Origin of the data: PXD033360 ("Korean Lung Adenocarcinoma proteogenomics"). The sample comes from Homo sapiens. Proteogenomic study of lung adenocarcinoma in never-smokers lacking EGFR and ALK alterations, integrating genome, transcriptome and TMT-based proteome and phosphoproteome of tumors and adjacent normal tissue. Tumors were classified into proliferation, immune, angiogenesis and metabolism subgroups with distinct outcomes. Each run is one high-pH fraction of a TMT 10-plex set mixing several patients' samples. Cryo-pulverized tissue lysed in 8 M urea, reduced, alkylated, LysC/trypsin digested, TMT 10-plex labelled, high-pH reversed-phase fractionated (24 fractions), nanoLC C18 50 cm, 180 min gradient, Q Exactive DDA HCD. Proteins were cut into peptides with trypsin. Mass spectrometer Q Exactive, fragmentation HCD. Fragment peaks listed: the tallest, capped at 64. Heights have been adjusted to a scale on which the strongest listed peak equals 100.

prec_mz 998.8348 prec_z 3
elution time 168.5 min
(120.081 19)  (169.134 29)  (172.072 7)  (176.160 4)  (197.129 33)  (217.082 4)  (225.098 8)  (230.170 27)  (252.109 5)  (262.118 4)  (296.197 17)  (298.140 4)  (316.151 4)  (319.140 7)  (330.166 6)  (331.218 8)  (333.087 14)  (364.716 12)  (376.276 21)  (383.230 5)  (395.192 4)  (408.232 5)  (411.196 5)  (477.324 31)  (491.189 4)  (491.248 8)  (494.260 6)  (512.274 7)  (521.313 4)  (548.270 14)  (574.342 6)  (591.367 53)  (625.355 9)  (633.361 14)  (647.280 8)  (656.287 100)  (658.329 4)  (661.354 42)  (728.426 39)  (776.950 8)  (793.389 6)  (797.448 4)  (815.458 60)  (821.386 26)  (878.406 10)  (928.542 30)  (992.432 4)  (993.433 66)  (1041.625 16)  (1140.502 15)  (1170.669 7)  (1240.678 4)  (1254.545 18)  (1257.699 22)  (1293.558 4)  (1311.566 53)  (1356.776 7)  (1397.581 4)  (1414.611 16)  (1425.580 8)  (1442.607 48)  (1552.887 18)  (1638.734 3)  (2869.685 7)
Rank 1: (+229.16)-TC(+57.02)GLC(+57.02)GDFNGMPVVSELLSHNTK(+229.16), almost certain, 99%
Formula: C122[13C]8H210N32[15N]2O40S3
Monoisotopic mass: 2993.4815 Da
Share of listed intensity explained: 86%
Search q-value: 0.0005
Source protein: Mucin-5AC (MUC5AC, P98088)
Species: Homo sapiens
Assigned peaks:
(120.081 19) [immonium F]  (169.134 29) [PV-CO internal]  (172.072 7) [NG internal]  (176.160 4) [?]  (197.129 33) [PV internal]  (217.082 4) [SE internal]  (225.098 8) [SH internal]  (230.170 27) [tag ion]  (252.109 5) [HN internal]  (262.118 4) [FN internal]  (296.197 17) [PVV internal]  (298.140 4) [VSE-H2O internal]  (316.151 4) [VSE internal]  (319.140 7) [FNG internal]  (330.166 6) [SEL internal]  (331.218 8) [b1]  (333.087 14) [C(+57.02)GD internal]  (364.716 12) [y4²⁺]  (376.276 21) [y1]  (383.230 5) [PVVS internal]  (395.192 4) [?]  (408.232 5) [y5²⁺]  (411.196 5) [?]  (477.324 31) [y2]  (491.189 4) [?]  (491.248 8) [b2]  (494.260 6) [?]  (512.274 7) [PVVSE internal]  (521.313 4) [y7²⁺]  (548.270 14) [b3]  (574.342 6) [y3-NH3]  (591.367 53) [y3]  (625.355 9) [PVVSEL internal]  (633.361 14) [a4]  (647.280 8) [?]  (656.287 100) [?]  (658.329 4) [?]  (661.354 42) [b4]  (728.426 39) [y4]  (776.950 8) [y12²⁺]  (793.389 6) [a5]  (797.448 4) [y5-H2O]  (815.458 60) [y5]  (821.386 26) [b5]  (878.406 10) [b6]  (928.542 30) [y6]  (992.432 4) [?]  (993.433 66) [b7]  (1041.625 16) [y7]  (1140.502 15) [b8]  (1170.669 7) [y8]  (1240.678 4) [y9-NH3]  (1254.545 18) [b9]  (1257.699 22) [y9]  (1293.558 4) [b10-H2O]  (1311.566 53) [b10]  (1356.776 7) [y10]  (1397.581 4) [?]  (1414.611 16) [a11]  (1425.580 8) [b11-NH3]  (1442.607 48) [b11]  (1552.887 18) [y12]  (1638.734 3) [b13]  (2869.685 7) [?]